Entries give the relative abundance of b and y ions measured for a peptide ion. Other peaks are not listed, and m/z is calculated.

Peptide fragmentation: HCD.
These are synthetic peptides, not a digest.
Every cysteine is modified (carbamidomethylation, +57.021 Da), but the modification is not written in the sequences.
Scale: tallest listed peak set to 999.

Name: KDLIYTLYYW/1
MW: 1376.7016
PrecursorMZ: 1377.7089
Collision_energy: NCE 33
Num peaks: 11
205.097 112 y1
244.129 908 b2
357.213 999 b3
368.160 264 y2
470.297 843 b4
531.224 42 y3
633.361 955 b5
734.408 885 b6
847.492 899 b7
1010.556 632 b8
1173.619 211 b9

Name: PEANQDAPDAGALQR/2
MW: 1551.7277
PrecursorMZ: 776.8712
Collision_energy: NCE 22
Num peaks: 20
175.119 120 y1
227.103 258 b2
298.140 160 b3
303.178 91 y2
412.183 122 b4
416.262 95 y3
540.241 207 b5
544.320 217 y5
615.357 218 y6
628.305 74 y12^2
655.268 418 b6
726.305 319 b7
728.345 72 y14^2
730.384 113 y7
827.437 999 y8
898.474 440 y9
938.385 132 b9
1013.501 244 y10
1141.560 139 y11
1326.640 95 y13

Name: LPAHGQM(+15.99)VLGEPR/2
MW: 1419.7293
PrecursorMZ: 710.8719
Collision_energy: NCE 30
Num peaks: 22
175.119 83 y1
211.144 146 b2
272.172 999 y2
282.181 27 b3
419.240 251 b4
458.236 173 y4
476.262 55 b5
570.285 907 y10^2
571.320 101 y5
604.320 86 b6
605.803 225 y11^2
654.330 997 y12^2
670.388 153 y6
817.424 72 y7
850.424 55 b8
945.482 95 y8
963.508 58 b9
1002.504 470 y9
1020.530 66 b10
1139.563 96 y10
1149.572 234 b11
1210.600 161 y11

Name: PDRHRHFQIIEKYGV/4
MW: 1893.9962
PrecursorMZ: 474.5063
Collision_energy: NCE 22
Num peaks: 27
118.086 34 y1
175.108 21 y2
213.087 12 b2
298.158 10 y5^2
316.163 9 b7^3
338.171 22 y3
354.700 117 y6^2
358.850 690 b8^3
396.544 455 b9^3
400.207 65 b6^2
411.242 26 y7^2
434.239 125 b10^3
466.266 117 y4
473.741 67 b7^2
477.253 39 b11^3
537.771 738 b8^2
548.805 19 y9^2
561.646 39 y13^3
574.306 31 b13^3
593.313 78 b14^3
594.313 999 b9^2
595.309 841 y5
599.988 28 y14^3
650.855 44 b10^2
708.393 368 y6
715.376 30 b11^2
821.477 85 y7

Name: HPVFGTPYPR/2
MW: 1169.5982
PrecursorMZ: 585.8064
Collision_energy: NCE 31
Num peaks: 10
175.119 103 y1
235.119 813 b2
272.172 56 y2
334.187 81 b3
517.277 360 y9^2
532.288 179 y4
690.357 313 y6
837.425 999 y7
936.494 723 y8
1033.547 662 y9

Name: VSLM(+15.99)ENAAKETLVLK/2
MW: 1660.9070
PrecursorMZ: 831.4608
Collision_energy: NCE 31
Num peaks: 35
147.113 745 y1
187.108 195 b2
260.197 999 y2
300.192 125 b3
359.265 298 y3
447.227 170 b4
472.349 112 y4
543.830 66 y10^2
545.266 70 b10^2
573.397 209 y5
576.270 58 b5
595.790 131 b11^2
608.351 77 y11^2
652.332 87 b12^2
681.869 440 y12^2
701.866 56 b13^2
702.440 210 y6
738.411 383 y13^2
758.408 34 b14^2
761.350 124 b7
781.927 447 y14^2
830.535 300 y7
832.387 97 b8
901.572 403 y8
960.482 39 b9
972.609 280 y9
1086.652 353 y10
1089.525 84 b10
1190.572 111 b11
1215.694 442 y11
1303.656 185 b12
1362.730 122 y12
1402.725 133 b13
1475.814 33 y13
1515.809 50 b14

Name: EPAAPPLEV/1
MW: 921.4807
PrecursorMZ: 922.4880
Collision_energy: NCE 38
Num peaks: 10
118.086 4 y1
227.103 78 b2
247.129 85 y2
298.140 35 b3
360.213 45 y3
369.177 26 b4
457.266 349 y4
466.230 12 b5
554.318 999 y5
676.366 5 b7